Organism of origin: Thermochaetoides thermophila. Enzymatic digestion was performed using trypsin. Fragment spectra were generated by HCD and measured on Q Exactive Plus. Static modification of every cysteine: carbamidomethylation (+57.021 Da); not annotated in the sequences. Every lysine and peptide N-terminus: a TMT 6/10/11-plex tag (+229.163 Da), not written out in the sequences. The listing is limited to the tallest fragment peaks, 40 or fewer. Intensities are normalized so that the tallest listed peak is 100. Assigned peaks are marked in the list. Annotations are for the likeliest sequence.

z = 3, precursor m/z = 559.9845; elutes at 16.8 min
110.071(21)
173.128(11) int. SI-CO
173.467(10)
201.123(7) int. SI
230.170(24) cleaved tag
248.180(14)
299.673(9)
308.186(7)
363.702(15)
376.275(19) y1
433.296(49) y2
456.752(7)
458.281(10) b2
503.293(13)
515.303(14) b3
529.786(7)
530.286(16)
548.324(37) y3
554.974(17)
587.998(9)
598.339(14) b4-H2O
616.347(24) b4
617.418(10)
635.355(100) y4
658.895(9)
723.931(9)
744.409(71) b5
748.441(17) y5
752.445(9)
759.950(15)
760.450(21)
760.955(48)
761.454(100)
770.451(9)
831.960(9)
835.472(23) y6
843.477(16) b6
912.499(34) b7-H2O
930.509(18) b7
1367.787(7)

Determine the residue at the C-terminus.
That is lysine (K).

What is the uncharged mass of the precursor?
1676.932 Da [(m/z − 1.00728) × 3].

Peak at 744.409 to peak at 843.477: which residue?
Peak-to-peak difference 99.068; matches valine (V), residue mass 99.068.

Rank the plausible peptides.
EVGTQVSISDGK
Match confidence: very strong, 99%

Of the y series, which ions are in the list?
y1, y2, y3, y4, y5 and y6.

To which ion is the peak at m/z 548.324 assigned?
That's y3 at m/z 548.324, in other words the last 3 residues (DGK), charge 1+.

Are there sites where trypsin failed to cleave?
None were missed.

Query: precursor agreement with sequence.
The calculated m/z comes out at 559.9856, for an error of -2.0 ppm.